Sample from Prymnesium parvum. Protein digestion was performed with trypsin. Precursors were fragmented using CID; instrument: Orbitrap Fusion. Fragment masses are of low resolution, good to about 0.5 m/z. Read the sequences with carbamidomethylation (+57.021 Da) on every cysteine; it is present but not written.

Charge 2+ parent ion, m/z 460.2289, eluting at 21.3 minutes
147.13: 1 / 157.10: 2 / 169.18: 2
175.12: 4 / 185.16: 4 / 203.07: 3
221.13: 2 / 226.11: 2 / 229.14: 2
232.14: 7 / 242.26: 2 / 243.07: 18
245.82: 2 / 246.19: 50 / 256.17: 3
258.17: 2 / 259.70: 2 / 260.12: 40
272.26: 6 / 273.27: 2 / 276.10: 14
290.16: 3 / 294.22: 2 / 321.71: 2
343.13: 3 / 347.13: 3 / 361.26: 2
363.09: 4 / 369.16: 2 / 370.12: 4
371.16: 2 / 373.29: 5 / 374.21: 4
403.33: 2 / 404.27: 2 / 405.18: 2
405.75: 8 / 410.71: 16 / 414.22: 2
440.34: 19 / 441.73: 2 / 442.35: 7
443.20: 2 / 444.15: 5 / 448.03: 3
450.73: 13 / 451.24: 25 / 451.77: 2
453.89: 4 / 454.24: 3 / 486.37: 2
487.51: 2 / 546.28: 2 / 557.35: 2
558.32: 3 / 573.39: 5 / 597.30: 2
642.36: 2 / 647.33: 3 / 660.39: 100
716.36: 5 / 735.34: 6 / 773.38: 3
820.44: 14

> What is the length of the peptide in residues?
It has 8 residues.

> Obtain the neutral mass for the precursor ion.
Taking the proton mass 1.00728 off the m/z and then multiplying by 2 gives 918.443 Da.

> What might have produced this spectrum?
VCSDPTLK 0.95

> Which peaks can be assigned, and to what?
147.13 [y1] | 361.26 [y3] | 573.39 [y5] | 660.39 [y6] | 820.44 [y7] | 410.71 [y7++] | 260.12 [b2] | 347.13 [b3] | 773.38 [b7] | 440.34 [y4-H2O] | 444.15 [b4-H2O] | 232.14 [a2] | 243.07 [b2-NH3 or y2-NH3] | 451.24 [p-H2O++]

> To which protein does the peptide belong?
Fibronectin type-III domain-containing protein (AB1Y20_011442, A0AB34ILV7), residues 369 to 376.

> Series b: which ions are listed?
b2, b3 and b7.

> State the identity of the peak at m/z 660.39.
That peak, m/z 660.39, is y6: the last 6 residues (SDPTLK), charge 1+.